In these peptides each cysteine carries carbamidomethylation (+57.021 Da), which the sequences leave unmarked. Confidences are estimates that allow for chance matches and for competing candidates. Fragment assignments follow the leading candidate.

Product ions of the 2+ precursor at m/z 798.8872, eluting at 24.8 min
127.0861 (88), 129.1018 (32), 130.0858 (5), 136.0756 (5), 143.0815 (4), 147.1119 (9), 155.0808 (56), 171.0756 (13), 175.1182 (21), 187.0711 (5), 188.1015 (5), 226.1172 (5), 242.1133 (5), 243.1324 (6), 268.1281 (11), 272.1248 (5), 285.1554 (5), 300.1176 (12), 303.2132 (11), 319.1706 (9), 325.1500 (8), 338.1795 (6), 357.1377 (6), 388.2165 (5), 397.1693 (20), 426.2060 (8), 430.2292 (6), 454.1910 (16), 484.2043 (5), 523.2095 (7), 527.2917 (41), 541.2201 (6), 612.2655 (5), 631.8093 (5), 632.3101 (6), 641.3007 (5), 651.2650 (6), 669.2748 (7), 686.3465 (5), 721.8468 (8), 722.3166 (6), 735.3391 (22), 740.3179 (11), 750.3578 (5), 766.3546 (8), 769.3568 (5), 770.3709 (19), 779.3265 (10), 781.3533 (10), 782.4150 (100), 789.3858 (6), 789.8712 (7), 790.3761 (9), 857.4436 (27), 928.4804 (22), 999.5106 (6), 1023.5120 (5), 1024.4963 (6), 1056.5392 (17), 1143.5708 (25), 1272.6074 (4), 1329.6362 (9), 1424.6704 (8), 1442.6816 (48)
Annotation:
* 175.1182 = y1 +R
* 319.1706 = y3 +GS
* 857.4436 = y9
* 928.4804 = y10 +A
* 999.5106 = y11 +A
* 1056.5392 = y12 +G
* 1143.5708 = y13 +S
* 1272.6074 = y14 +E
* 1329.6362 = y15 +G
* 1442.6816 = y16 +P[Oxidation]
* 721.8468 = y16^2+
* 770.3709 = y17^2+ +P
* 155.0808 = b2 +GP
* 268.1281 = b3 +P[Oxidation]
* 325.1500 = b4 +G
* 454.1910 = b5 +E
* 541.2201 = b6 +S
* 669.2748 = b8 +GA
* 740.3179 = b9 +A
* 527.2917 = y5-H2O
* 686.3465 = y7-NH3
* 782.4150 = y8-H2O
* 1424.6704 = y16-H2O
* 523.2095 = b6-H2O
* 651.2650 = b8-H2O
* 779.3265 = b10-H2O
* 127.0861 = a2
* 789.8712 = p-H2O^2+
* 143.0815 = int AA
* 171.0756 = int P[Oxidation]G
* 187.0711 = int GE
* 226.1172 = int AGP
* 272.1248 = int TGP[Oxidation]
* 300.1176 = int P[Oxidation]GE
* 397.1693 = int PP[Oxidation]GE
* 484.2043 = int PP[Oxidation]GES
* 790.3761 = p-H2O^2+ iso1
Matches:
  GPP[Oxidation]GESGAAGPTGP[Oxidation]IGSR | toss-up, 45%
  GPP[Oxidation]GESGAAGP[Oxidation]TGPIGSR | long shot, 30%

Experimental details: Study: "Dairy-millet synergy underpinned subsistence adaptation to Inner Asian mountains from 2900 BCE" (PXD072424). The sample was obtained from Homo sapiens. Conditions of this sample: material: dental calculus; extract: EDTA demineralization, FASP tryptic digest. Digestion of the proteins employed trypsin. Instrument of acquisition: Q Exactive HF.